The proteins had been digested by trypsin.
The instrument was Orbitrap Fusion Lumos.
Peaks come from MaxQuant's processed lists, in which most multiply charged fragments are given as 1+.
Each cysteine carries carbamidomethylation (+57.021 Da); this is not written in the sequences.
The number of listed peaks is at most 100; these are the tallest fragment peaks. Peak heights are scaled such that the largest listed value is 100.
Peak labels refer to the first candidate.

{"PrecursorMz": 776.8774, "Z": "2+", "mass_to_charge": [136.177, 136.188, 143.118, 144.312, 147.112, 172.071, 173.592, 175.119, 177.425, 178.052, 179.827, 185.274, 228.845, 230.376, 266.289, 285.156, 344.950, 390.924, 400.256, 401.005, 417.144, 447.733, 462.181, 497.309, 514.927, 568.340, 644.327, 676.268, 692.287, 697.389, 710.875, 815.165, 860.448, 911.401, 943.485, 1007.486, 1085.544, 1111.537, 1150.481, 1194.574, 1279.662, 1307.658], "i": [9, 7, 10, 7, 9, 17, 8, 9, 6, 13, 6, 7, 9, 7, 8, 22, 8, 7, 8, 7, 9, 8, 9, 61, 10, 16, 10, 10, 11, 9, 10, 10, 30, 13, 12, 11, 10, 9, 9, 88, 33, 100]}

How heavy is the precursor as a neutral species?
Applying (m/z − 1.00728) × 2 yields 1551.740 Da.

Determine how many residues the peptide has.
Peptide length = 14 residues.

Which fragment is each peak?
y1+ at 147.112, b2+ at 172.071, b3+ at 285.156, y4+ at 400.256, y5+ at 497.309, y6+ at 568.340, b6-NH3+ at 676.268, y7+ at 697.389, y8+ at 860.448, y9-CH4SO+ at 943.485, y9+ at 1007.486

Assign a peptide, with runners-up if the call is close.
- NGLNFM(ox)YEAPPGVK, 0.99

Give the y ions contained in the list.
y1, y4, y5, y6, y7, y8 and y9.

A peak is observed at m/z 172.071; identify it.
m/z 172.071 corresponds to b2+, i.e. the first 2 residues (NG), charge 1+.

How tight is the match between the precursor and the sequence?
The error is +0.7 ppm, given a calculated m/z of 776.8769.

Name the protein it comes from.
Corepressor interacting with RBPJ 1 (Cir1, Q9DA19), residues 66 to 79.